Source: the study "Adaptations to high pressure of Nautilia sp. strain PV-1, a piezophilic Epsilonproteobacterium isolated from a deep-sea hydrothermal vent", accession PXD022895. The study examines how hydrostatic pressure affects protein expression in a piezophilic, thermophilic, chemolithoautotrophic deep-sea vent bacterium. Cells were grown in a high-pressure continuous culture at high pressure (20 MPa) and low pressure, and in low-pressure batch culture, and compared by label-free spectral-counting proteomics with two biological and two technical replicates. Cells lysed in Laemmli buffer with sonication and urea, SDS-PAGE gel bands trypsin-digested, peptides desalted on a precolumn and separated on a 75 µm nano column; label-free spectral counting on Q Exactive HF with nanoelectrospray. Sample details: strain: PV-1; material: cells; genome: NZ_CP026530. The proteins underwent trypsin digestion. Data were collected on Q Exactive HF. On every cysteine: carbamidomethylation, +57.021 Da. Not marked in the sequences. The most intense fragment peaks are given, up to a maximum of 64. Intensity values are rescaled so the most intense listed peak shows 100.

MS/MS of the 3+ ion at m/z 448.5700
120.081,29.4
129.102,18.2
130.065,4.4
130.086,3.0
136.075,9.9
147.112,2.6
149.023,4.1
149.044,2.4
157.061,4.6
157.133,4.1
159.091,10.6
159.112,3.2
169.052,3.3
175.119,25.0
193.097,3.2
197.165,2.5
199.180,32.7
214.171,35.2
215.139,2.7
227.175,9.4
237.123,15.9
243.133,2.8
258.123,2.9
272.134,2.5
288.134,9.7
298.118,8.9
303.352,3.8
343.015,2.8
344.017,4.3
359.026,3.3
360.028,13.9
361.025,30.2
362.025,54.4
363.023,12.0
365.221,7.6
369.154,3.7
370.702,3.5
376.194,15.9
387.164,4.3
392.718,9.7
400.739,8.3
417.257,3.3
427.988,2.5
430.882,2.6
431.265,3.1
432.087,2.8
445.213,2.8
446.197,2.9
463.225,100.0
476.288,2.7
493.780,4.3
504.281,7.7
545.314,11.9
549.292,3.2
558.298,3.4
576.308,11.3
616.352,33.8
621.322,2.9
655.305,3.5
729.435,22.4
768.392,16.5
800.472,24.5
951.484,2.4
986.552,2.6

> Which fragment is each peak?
{"175.119": "y1", "376.194": "y3", "463.225": "y4", "576.308": "y5", "951.484": "y8", "621.322": "b5", "768.392": "b6", "272.134": "y2-NH3", "445.213": "y4-H2O", "446.197": "y4-NH3", "558.298": "y5-H2O", "237.123": "a2", "365.221": "a3", "504.281": "int. KLDF", "120.081": "F immonium", "136.075": "Y immonium"}

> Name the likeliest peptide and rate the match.
TYKLDFISSNR - near certain, 99%

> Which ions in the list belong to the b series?
b5 and b6.

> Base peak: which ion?
For m/z 463.225, the assignment is y4: the last 4 residues (SSNR), charge 1+.